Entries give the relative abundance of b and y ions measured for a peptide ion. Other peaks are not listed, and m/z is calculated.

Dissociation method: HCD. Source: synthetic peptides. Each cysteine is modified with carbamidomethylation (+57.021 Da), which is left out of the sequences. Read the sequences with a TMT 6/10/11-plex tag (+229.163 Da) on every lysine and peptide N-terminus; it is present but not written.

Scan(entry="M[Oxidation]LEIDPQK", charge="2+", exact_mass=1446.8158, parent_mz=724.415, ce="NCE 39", mz_values=[376.276,377.206,490.290,504.334,601.387,619.332,716.414,829.498,847.443,958.541,1071.625], intensity_values=[25,6,1,6,100,3,7,3,4,2,2], ann=["y1+","b1+","b2+","y2+","y3+","b3+","y4+","y5+","b5+","y6+","y7+"])

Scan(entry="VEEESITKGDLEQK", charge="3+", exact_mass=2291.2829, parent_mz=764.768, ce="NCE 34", mz_values=[329.239,376.276,458.281,504.334,587.324,633.377,638.387,687.898,688.911,716.366,745.453,746.461,773.922,788.969,803.398,830.464,853.490,861.488,894.985,916.482,918.012,918.509,959.014,982.533,1017.530], intensity_values=[32,27,21,29,18,12,10,20,22,21,9,61,100,22,15,9,12,7,21,9,15,32,10,21,6], ann=["b1+","y1+","b2+","y2+","b3+","y3+","y7++","b8++","y8++","b4+","y9++","y4+","b10++","y10++","b5+","b11++","y11++","y5+","b12++","b6+","y12++","y6+","b13++","y13++","b7+"])

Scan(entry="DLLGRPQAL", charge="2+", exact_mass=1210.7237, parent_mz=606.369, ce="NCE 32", mz_values=[132.102,203.139,331.198,345.197,392.748,428.250,441.274,458.281,505.303,540.822,571.365,584.352,628.387,641.373,754.457,784.488,867.541], intensity_values=[5,14,3,92,100,62,8,43,27,32,52,6,22,42,36,23,66], ann=["y1+","y2+","y3+","b1+","b5++","y4+","b6++","b2+","b7++","b8++","b3+","y5+","b4+","y6+","y7+","b5+","y8+"])

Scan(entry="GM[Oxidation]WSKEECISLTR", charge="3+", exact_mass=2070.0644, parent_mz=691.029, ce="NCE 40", mz_values=[175.119,276.167,287.192,389.251,434.227,476.283,532.802,589.367,597.323,620.306,661.844,682.874,726.390,741.860,749.397,798.402,819.430,841.918,878.440,948.984,1007.483,1364.740,1451.773,1482.712], intensity_values=[100,13,27,9,4,18,5,14,9,4,9,23,22,10,35,4,29,5,26,3,21,4,10,4], ann=["y1+","y2+","b1+","y3+","b2+","y4+","b5++","y5+","b6++","b3+","b7++","y9++","y10++","b8++","y6+","b9++","y11++","b10++","y7+","b12++","y8+","y9+","y10+","b8+"])

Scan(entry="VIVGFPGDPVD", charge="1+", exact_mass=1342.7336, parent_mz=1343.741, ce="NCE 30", mz_values=[233.113,329.239,330.166,442.323,445.193,541.391,598.413,599.267,745.481,746.336,803.357,842.534,899.555,1014.582,1210.703], intensity_values=[2,40,20,63,3,57,76,42,100,9,2,2,4,88,7], ann=["y2+","b1+","y3+","b2+","y4+","b3+","b4+","y6+","b5+","y7+","y8+","b6+","b7+","b8+","b10+"])

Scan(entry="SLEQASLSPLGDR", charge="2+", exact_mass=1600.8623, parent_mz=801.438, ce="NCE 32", mz_values=[175.119,290.146,317.202,347.167,430.286,557.304,559.329,644.336,687.387,757.420,758.425,844.452,845.457,915.489,958.541,1043.548,1045.573,1172.591,1255.710,1285.675,1427.758], intensity_values=[100,3,52,10,32,29,58,23,42,13,42,29,52,29,29,32,55,29,6,19,29], ann=["y1+","y2+","b1+","y3+","b2+","y5+","b3+","y6+","b4+","y7+","b5+","y8+","b6+","y9+","b7+","y10+","b8+","y11+","b10+","y12+","b12+"])

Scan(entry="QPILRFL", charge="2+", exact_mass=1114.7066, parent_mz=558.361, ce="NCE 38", mz_values=[132.102,279.170,358.229,419.279,435.271,455.282,492.813,548.355,568.366,681.450,758.492], intensity_values=[5,13,92,55,5,6,6,7,48,19,100], ann=["y1+","y2+","b1+","b5++","y3+","b2+","b6++","y4+","b3+","b4+","y6+"])

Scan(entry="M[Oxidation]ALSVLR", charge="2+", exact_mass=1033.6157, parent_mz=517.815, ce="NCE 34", mz_values=[175.119,288.203,377.206,474.303,561.327,587.388,648.359,658.425,747.427,860.511], intensity_values=[100,5,9,5,5,11,17,40,33,14], ann=["y1+","y2+","b1+","y4+","b3+","y5+","b4+","y6+","b5+","b6+"])

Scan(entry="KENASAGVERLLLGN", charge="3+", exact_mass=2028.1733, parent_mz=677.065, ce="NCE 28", mz_values=[133.061,190.082,294.218,303.166,358.739,415.760,416.250,451.279,494.795,530.314,558.824,608.359,672.880,685.436,750.930,814.478,864.014,920.556,949.067,970.568,1041.605,1128.637,1313.717], intensity_values=[27,22,15,27,61,54,20,99,100,89,27,49,61,32,15,15,42,23,25,43,19,18,15], ann=["y1+","y2+","b1++","y3+","b2++","b3++","y4+","b4++","b5++","b6++","b7++","b8++","b9++","y6+","b10++","y7+","b12++","b13++","b14++","y9+","y10+","y11+","y13+"])